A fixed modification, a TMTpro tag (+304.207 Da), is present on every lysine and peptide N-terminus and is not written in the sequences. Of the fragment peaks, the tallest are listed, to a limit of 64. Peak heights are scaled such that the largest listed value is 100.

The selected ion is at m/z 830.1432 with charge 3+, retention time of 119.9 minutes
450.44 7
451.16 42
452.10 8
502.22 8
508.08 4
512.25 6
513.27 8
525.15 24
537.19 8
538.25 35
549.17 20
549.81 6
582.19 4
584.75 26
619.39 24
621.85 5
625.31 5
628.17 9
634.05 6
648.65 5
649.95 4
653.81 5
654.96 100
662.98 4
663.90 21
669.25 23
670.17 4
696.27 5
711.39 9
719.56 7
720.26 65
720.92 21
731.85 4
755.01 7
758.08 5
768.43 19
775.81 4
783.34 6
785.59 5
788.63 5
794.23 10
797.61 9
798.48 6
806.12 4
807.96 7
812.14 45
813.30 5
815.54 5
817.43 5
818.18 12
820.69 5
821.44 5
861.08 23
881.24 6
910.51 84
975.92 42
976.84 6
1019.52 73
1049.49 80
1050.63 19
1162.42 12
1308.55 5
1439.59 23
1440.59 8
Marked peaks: {"451.16": "y1", "452.10": "y1 M+1", "525.15": "y7^2+", "538.25": "y2", "549.17": "b8^2+", "584.75": "b9^2+", "619.39": "b10-18^2+", "628.17": "b10^2+", "654.96": "b11-18^2+", "663.90": "b11^2+", "669.25": "y3", "670.17": "y3 M+1", "696.27": "y11^2+", "711.39": "b12-18^2+", "720.26": "b12^2+", "731.85": "y12^2+", "768.43": "y4", "861.08": "b15^2+", "910.51": "b16^2+", "975.92": "b17^2+ or y17^2+", "1019.52": "b18^2+", "1049.49": "y7", "1050.63": "y7 M+1", "1308.55": "b11-18", "1439.59": "b12", "1440.59": "b12 M+1"}
Peptide candidates:
  YAICSALAASALPALVMSK	secure
Modified residues: only the fixed ones | Formula: C100[13C]14H192N22[15N]4O30S2 | Calculated mass: 2487.4090 Da | Mass error: -0.5 ppm | Share of listed intensity explained: 73% | Backbone bonds with an ion: 10 of 18 | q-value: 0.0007 | From protein: Large ribosomal subunit protein uL4 (RPL4, P36578) | Species: Homo sapiens | Neutral mass: 2487.408 Da | Stretches of unproven order: Y1-L7, P13-L15

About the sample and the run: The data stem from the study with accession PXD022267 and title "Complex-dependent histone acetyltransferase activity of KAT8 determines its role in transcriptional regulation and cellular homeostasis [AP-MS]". The sample was prepared from Homo sapiens. The sample: strain: THP-1; material: cells, anti-FLAG immunoprecipitate; treatment: anti-FLAG pull-down; mixed bait: parental, FLAG-KANSL2, FLAG-KANSL3, FLAG-KAT8. Digestion protease: trypsin. Mass spectrometer: Orbitrap Fusion Lumos. Fragmentation method: CID. Expect fragment mass errors of up to 0.5 m/z.